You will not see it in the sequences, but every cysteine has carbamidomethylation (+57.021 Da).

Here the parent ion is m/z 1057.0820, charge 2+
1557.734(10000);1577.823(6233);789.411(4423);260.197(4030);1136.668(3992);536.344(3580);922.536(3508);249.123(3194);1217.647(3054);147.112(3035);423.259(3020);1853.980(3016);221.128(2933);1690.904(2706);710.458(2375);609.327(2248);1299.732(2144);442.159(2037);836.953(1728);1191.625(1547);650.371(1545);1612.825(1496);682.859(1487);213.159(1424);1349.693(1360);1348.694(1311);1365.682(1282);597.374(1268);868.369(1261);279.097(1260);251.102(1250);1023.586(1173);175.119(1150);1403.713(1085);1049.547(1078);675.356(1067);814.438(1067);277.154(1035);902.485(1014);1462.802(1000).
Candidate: VLIDRLPDTLYYDLYIK
Certainty: 99%
Next best: -
Molecular formula: C101H157N21O28; Intensity explained: 64%; Cleavages seen: 13 of 16; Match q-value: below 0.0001; Taxon: Nasonia vitripennis; Measured neutral mass: 2112.149 Da; Order taken from the database: V1-L2, I3-D4, P7-D8
Annotation:
1557.734(10000) "n/a";1577.823(6233) "b13";789.411(4423) "b13(2+)";260.197(4030) "y2";1136.668(3992) "b10";536.344(3580) "y4";922.536(3508) "b8";249.123(3194) "n/a";1217.647(3054) "n/a";147.112(3035) "y1";423.259(3020) "y3";1853.980(3016) "b15";221.128(2933) "n/a";1690.904(2706) "b14";710.458(2375) "b6";609.327(2248) "n/a";1299.732(2144) "b11";442.159(2037) "int. YYD";836.953(1728) "y13(2+)";1191.625(1547) "y9";650.371(1545) "b11(2+)";1612.825(1496) "n/a";682.859(1487) "n/a";213.159(1424) "b2";1349.693(1360) "n/a";1348.694(1311) "n/a";1365.682(1282) "n/a";597.374(1268) "b5";868.369(1261) "n/a";279.097(1260) "int. YD";251.102(1250) "int. YD-CO";1023.586(1173) "b9";175.119(1150) "n/a";1403.713(1085) "y11";1049.547(1078) "n/a";675.356(1067) "n/a";814.438(1067) "y6";277.154(1035) "int. LY";902.485(1014) "n/a";1462.802(1000) "b12".

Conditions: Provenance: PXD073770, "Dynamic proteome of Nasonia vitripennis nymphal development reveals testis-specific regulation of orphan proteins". This one is from Nasonia vitripennis. The proteins were cleaved with trypsin. The measurements were made on Q Exactive HF.